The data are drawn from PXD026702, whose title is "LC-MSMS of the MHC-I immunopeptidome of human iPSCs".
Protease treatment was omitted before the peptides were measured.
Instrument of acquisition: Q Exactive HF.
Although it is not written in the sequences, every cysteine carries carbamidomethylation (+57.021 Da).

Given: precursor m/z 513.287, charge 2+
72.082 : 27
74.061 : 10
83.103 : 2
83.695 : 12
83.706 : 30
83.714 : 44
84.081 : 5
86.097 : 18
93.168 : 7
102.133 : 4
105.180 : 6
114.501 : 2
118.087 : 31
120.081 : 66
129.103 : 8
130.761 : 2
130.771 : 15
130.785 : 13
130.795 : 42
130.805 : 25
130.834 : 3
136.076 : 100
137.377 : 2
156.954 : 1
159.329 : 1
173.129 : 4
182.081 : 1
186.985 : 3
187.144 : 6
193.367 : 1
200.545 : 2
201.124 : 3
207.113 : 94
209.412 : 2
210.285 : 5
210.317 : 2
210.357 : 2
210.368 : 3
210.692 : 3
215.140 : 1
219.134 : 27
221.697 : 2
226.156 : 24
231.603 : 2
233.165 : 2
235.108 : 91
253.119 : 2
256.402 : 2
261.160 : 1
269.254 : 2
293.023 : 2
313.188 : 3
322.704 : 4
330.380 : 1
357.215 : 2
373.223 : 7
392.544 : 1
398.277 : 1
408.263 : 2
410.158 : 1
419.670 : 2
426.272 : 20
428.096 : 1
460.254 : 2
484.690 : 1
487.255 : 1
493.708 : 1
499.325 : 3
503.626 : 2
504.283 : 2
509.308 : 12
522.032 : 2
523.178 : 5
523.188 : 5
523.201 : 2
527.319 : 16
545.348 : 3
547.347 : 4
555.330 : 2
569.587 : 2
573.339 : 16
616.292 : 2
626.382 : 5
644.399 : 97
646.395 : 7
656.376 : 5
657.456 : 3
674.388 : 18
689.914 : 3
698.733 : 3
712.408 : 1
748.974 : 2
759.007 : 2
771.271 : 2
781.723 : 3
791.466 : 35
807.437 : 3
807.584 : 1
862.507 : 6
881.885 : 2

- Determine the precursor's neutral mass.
  M = (m/z − 1.00728) × 2 = 1024.559 Da.

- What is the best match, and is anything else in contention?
  YAFPKSITV (firm)

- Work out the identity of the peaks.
  Imm-V 72.082; Imm-T 74.061; Imm-K-NH3 84.081; Imm-L/I 86.097; y1 118.087; Imm-F 120.081; Imm-Y 136.076; internal-IT-CO 187.144; y2-H2O 201.124; a2 207.113; internal-IT 215.140; y2 219.134; internal-PK 226.156; b2 235.108; internal-PKS 313.188; y6^2 322.704; internal-FPK 373.223; internal-PKSI 426.272; internal-FPKS 460.254; precursor-H2O^2 504.283; internal-PKSIT 527.319; y5 547.347; y6 644.399; y7 791.466; b7 807.437; y8 862.507

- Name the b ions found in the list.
  b2 and b7.

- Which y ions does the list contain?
  y1, y2, y5, y6, y7 and y8.